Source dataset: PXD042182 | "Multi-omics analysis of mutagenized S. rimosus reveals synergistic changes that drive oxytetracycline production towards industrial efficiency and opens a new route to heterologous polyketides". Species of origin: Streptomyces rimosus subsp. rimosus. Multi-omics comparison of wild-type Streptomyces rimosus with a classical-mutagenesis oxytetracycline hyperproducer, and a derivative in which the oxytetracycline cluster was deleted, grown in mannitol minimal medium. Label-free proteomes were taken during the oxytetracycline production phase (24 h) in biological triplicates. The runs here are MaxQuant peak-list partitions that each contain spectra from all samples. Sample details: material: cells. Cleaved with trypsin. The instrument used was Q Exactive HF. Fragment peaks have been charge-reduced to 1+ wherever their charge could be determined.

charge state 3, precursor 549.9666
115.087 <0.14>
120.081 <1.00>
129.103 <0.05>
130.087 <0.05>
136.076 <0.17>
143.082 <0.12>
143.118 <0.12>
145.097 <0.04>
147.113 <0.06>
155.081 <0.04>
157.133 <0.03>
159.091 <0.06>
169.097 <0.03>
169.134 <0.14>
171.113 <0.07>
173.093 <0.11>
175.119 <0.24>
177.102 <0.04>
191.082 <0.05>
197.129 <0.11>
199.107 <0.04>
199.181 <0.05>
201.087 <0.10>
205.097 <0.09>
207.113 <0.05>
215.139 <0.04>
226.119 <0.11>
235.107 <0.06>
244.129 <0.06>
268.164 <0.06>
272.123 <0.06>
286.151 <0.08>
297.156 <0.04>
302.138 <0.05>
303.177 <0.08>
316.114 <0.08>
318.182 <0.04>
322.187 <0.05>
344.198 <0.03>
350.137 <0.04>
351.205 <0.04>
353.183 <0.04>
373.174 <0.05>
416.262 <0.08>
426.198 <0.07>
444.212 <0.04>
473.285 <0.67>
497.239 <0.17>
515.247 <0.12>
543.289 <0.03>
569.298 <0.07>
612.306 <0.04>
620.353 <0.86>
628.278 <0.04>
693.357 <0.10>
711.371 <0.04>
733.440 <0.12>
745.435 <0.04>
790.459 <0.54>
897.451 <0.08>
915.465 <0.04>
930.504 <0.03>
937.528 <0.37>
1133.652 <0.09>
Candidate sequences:
1) AATAEAPVFGLFGIQR (99%)
Theoretical neutral mass: 1646.8780 Da
Precursor mass error: -0.0 ppm
Cleavages seen: 13 of 15
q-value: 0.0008
From protein: FG-GAP repeat protein (SRIMR7_08830, A0ABY3YWD1)
Species: Streptomyces rimosus
Measured neutral mass: 1646.878 Da
Order taken from the database: A4-E5
Peaks accounted for:
115.087 <0.14> a2
120.081 <1.00> immonium F
129.103 <0.05> unknown
130.087 <0.05> unknown
136.076 <0.17> unknown
143.082 <0.12> b2
143.118 <0.12> int GL-CO
145.097 <0.04> int AT-CO
147.113 <0.06> unknown
155.081 <0.04> int AT-H2O
157.133 <0.03> unknown
159.091 <0.06> unknown
169.097 <0.03> int AP
169.134 <0.14> int PV-CO
171.113 <0.07> int GL
173.093 <0.11> int AT
175.119 <0.24> y1
177.102 <0.04> int FG-CO
191.082 <0.05> unknown
197.129 <0.11> int PV
199.107 <0.04> unknown
199.181 <0.05> unknown
201.087 <0.10> int AE
205.097 <0.09> int FG
207.113 <0.05> unknown
215.139 <0.04> unknown
226.119 <0.11> b3-H2O
235.107 <0.06> unknown
244.129 <0.06> b3
268.164 <0.06> unknown
272.123 <0.06> int AEA
286.151 <0.08> y2-NH3
297.156 <0.04> b4-H2O
302.138 <0.05> int TAE
303.177 <0.08> y2
316.114 <0.08> unknown
318.182 <0.04> int FGL
322.187 <0.05> unknown
344.198 <0.03> int PVF
350.137 <0.04> unknown
351.205 <0.04> unknown
353.183 <0.04> unknown
373.174 <0.05> int ATAE
416.262 <0.08> y3
426.198 <0.07> b5-H2O
444.212 <0.04> b5
473.285 <0.67> y4
497.239 <0.17> b6-H2O
515.247 <0.12> b6
543.289 <0.03> unknown
569.298 <0.07> unknown
612.306 <0.04> b7
620.353 <0.86> y5
628.278 <0.04> unknown
693.357 <0.10> b8-H2O
711.371 <0.04> b8
733.440 <0.12> y6
745.435 <0.04> unknown
790.459 <0.54> y7
897.451 <0.08> b10-H2O
915.465 <0.04> b10
930.504 <0.03> unknown
937.528 <0.37> y8
1133.652 <0.09> y10